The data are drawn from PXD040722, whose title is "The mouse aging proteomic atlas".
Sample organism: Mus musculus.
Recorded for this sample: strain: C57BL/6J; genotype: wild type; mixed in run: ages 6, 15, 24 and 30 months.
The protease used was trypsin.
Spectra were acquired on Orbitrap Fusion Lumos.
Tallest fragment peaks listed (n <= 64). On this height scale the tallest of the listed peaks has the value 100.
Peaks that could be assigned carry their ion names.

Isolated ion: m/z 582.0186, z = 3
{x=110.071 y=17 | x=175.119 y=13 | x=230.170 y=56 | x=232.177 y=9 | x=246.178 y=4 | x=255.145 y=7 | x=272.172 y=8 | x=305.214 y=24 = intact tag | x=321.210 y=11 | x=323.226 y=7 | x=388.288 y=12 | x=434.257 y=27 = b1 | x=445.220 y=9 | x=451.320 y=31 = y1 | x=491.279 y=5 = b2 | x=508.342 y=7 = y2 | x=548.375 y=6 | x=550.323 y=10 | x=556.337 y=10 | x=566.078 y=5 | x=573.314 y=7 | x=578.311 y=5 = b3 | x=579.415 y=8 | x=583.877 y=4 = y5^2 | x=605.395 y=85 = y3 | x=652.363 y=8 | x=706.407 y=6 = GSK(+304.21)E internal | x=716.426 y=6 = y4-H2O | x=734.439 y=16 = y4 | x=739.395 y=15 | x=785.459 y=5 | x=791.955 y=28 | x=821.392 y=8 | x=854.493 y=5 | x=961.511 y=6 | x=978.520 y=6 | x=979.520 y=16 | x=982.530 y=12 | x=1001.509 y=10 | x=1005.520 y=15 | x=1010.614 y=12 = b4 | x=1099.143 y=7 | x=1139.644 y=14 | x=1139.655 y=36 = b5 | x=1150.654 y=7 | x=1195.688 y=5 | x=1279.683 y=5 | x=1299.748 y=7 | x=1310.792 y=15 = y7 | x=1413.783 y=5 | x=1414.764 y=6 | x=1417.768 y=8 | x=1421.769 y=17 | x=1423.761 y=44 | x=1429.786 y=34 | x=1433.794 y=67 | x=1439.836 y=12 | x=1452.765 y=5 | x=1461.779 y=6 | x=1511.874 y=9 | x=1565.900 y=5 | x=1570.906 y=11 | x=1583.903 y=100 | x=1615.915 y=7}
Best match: (+304.21)-EGSK(+304.21)EPGK(+304.21)
Certainty: 99%
Also possible: -
Formula: C58[13C]21H133N13[15N]6O23
Calculated mass: 1743.0348 Da
Error: -0.5 ppm
Share of listed intensity explained: 28%
Backbone bonds with an ion: 7 of 7
Protein match: Polymerase (RNA) I polypeptide D (Polr1d, Q9D1M1)
Residues: 67-74
Species: Mus musculus
Neutral mass: 1743.034 Da
Order not fixed by the main ion series: none